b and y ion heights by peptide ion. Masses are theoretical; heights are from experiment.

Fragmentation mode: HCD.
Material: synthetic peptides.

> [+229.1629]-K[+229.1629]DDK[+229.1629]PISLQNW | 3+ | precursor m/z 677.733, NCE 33
205.097/39 <y1>
294.218/7 <b1++>
319.140/47 <y2>
351.731/42 <b2++>
409.245/100 <b3++>
447.199/7 <y3>
587.874/56 <b4++>
636.400/9 <b5++>
692.942/49 <b6++>
702.455/16 <b2>
736.458/53 <b7++>
793.000/56 <b8++>
817.482/32 <b3>
857.029/75 <b9++>
914.051/51 <b10++>
1214.709/7 <y8>
1329.736/2 <y9>

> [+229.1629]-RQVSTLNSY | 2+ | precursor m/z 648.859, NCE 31
182.081/16 <y1>
269.113/29 <y2>
350.719/4 <b4++>
383.156/7 <y3>
386.271/5 <b1>
401.243/19 <b5++>
457.785/26 <b6++>
514.330/3 <b2>
514.806/100 <b7++>
558.322/55 <b8++>
613.398/9 <b3>
700.430/5 <b4>
801.478/14 <b5>
914.562/23 <b6>
1028.605/27 <b7>
1115.637/5 <b8>

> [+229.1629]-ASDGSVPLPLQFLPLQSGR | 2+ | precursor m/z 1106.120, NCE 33
175.119/5 <y1>
232.140/3 <y2>
301.207/21 <b1>
319.172/8 <y3>
388.239/11 <b2>
447.231/5 <y4>
503.266/76 <b3>
560.288/13 <b4>
628.362/3 <y11++>
647.320/84 <b5>
657.368/47 <y6>
746.388/97 <b6>
770.452/13 <y7>
843.441/11 <b7>
917.520/13 <y8>
956.525/45 <b8>
1045.579/11 <y9>
1158.663/5 <y10>
1166.662/5 <b10>
1255.716/53 <y11>
1294.720/5 <b11>
1368.800/5 <y12>
1441.789/5 <b12>
1465.853/100 <y13>
1554.873/8 <b13>
1564.921/8 <y14>
1651.953/3 <y15>
1708.974/29 <y16>
1824.001/3 <y17>
1911.033/5 <y18>

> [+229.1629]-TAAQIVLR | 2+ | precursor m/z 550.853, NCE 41
175.119/63 <y1>
288.203/7 <y2>
331.218/13 <b1>
387.271/6 <y3>
402.255/14 <b2>
473.292/30 <b3>
500.355/4 <y4>
601.351/100 <b4>
628.414/4 <y5>
699.451/9 <y6>
714.435/53 <b5>
770.488/19 <y7>
813.503/19 <b6>

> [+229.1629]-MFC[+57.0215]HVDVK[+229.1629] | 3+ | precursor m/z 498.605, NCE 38
361.211/20 <b1>
376.276/47 <y1>
403.188/36 <b4++>
413.753/5 <y5++>
452.722/5 <b5++>
475.344/68 <y2>
493.768/2 <y6++>
508.279/39 <b2>
510.236/29 <b6++>
567.302/1 <y7++>
590.371/100 <y3>
668.310/98 <b3>
689.440/31 <y4>
805.369/13 <b4>
826.498/2 <y5>
1019.464/1 <b6>

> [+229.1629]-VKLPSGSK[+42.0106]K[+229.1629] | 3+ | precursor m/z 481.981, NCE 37
229.170/2 <b2++>
273.694/12 <y2++>
317.210/7 <y3++>
345.721/3 <y4++>
376.276/90 <y1>
377.755/1 <b5++>
389.237/5 <y5++>
437.763/26 <y6++>
457.334/100 <b2>
546.381/24 <y2>
570.418/54 <b3>
633.413/15 <y3>
690.435/31 <y4>
754.502/1 <b5>
777.467/37 <y5>
874.520/13 <y6>
898.556/2 <b7>